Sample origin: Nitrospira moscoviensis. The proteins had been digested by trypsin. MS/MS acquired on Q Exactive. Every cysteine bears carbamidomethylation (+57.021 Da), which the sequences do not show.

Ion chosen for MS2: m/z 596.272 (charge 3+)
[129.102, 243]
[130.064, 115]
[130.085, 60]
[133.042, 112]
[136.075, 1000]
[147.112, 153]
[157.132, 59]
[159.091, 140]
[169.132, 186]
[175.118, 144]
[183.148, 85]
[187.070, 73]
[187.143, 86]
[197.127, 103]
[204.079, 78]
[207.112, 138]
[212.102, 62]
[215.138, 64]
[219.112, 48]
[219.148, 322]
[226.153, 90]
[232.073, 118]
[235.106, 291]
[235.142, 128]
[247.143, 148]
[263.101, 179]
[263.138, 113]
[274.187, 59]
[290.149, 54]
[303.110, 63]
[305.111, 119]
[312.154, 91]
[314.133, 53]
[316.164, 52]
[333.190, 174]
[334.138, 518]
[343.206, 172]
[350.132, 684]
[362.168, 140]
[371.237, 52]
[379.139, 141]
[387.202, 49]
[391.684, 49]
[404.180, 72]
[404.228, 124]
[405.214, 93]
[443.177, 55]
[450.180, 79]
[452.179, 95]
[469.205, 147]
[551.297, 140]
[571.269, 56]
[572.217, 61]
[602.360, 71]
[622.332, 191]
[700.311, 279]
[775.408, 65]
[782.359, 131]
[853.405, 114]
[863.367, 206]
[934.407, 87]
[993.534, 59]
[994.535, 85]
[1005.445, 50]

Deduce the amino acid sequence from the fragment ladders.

The precursor m/z of 596.272 at charge 3+ translates to a neutral mass of 1785.794 Da.

y ions in order from the C-terminus, measured from water plus a proton (19.018):
y1 147.112: +128.094 = K
y2 333.190: +186.078 = W
y3 404.228: +71.038 = A
y4 551.297: +147.069 = F
y5 622.332: +71.035 = A
y6 782.359: +160.027 = C(+57.02)
y7 853.405: +71.046 = A
Final y -> MH+: 933.40 = an unresolved gap

The b series is read from the N-terminus and starts from a proton (1.007):
b2 226.153: +225.146 = a mass that would fit K + P
b ion 571.269: +345.116 = an unresolved gap
b ion 700.311: +129.042 = E
b ion 863.367: +163.056 = Y
b ion 934.407: +71.040 = A
b ion 1005.445: +71.038 = A

So far the sequence reads [225.146][345.116]EYAACAFAWK, with masses in place of the unread parts.

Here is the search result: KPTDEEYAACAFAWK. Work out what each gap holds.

225.146 Da is KP, whose residues add up to 225.148.
345.116 Da is TDE, whose residues add up to 345.117.
The peptide's calculated mass is 1785.803 Da.

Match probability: 99%
Peak labels:
| m/z | ion |
|---|---|
| 147.11 | y1 +K |
| 333.19 | y2 +W |
| 404.23 | y3 +A |
| 551.30 | y4 +F |
| 622.33 | y5 +A |
| 782.36 | y6 +C |
| 391.68 | y6²⁺ |
| 853.41 | y7 +A |
| 226.15 | b2 +KP |
| 571.27 | b5 +TDE |
| 700.31 | b6 +E |
| 863.37 | b7 +Y |
| 934.41 | b8 +A |
| 1005.45 | b9 +A |
| 129.10 | y1-H2O |
| 130.09 | y1-NH3 |
| 316.16 | y2-NH3 |
| 387.20 | y3-NH3 |
| 290.15 | internal AFA |
| 303.11 | internal AAC |
| 314.13 | internal PTD |
| 379.14 | internal CAF |
| 443.18 | internal PTDE |
| 450.18 | internal ACAF |
| 572.22 | internal PTDEE |
| 133.04 | imm C(cam) |
| 136.08 | imm Y |
| 159.09 | imm W |